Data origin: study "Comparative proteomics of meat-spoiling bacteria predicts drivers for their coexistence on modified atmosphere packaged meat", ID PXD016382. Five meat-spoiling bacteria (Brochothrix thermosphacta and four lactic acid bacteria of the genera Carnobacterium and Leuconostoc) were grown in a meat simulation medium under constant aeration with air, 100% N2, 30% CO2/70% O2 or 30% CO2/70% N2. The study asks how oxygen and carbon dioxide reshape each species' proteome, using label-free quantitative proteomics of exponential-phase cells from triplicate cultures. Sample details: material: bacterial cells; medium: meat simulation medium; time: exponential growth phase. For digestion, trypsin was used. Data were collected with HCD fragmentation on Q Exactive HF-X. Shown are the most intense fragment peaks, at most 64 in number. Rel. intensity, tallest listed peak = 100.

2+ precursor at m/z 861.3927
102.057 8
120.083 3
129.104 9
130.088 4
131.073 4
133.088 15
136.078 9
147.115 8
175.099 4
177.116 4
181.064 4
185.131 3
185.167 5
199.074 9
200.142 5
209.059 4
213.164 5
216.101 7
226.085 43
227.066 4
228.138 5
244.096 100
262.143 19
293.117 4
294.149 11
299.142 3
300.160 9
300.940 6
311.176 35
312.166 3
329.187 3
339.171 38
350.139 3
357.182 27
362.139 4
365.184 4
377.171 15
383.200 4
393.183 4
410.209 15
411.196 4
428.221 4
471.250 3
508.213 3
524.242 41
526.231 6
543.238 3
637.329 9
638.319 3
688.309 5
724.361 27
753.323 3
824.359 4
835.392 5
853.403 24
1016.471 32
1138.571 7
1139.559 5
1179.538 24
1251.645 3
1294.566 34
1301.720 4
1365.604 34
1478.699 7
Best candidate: ENIADYYESIFDDK - 99%
Formula: C77H108N16O29
Calculated monoisotopic mass: 1720.7468 Da
Precursor mass error: +14.0 ppm
Matched intensity: 77%
Backbone bonds with an ion: 12 of 13
Source protein: Insulinase family protein (CKN69_12495, A0A5F0MDD5)
Position in protein: 135-148
Protein's organism: Carnobacterium divergens
Observed mass: 1720.771 Da
Peaks accounted for:
102.057 8 a(1)
120.083 3 imm. F
129.104 9 y(1)-18
130.088 4 y(1)-17
131.073 4 none
133.088 15 none
136.078 9 imm. Y
147.115 8 y(1)
175.099 4 none
177.116 4 none
181.064 4 none
185.131 3 int(IA)
185.167 5 none
199.074 9 none
200.142 5 int(NI-28)
209.059 4 none
213.164 5 none
216.101 7 a(2)
226.085 43 b(2)-18
227.066 4 b(2)-17
228.138 5 int(NI)
244.096 100 b(2)
262.143 19 y(2)
293.117 4 int(YE)
294.149 11 none
299.142 3 none
300.160 9 int(IAD)
300.940 6 none
311.176 35 none
312.166 3 none
329.187 3 a(3)
339.171 38 b(3)-18
350.139 3 int(ADY)
357.182 27 b(3)
362.139 4 none
365.184 4 none
377.171 15 y(3)
383.200 4 none
393.183 4 none
410.209 15 b(4)-18
411.196 4 b(4)-17
428.221 4 b(4)
471.250 3 none
508.213 3 none
524.242 41 y(4)
526.231 6 none
543.238 3 none
637.329 9 y(5)
638.319 3 none
688.309 5 b(6)-18
724.361 27 y(6)
753.323 3 none
824.359 4 none
835.392 5 y(7)-18
853.403 24 y(7)
1016.471 32 y(8)
1138.571 7 none
1139.559 5 none
1179.538 24 y(9)
1251.645 3 none
1294.566 34 y(10)
1301.720 4 none
1365.604 34 y(11)
1478.699 7 y(12)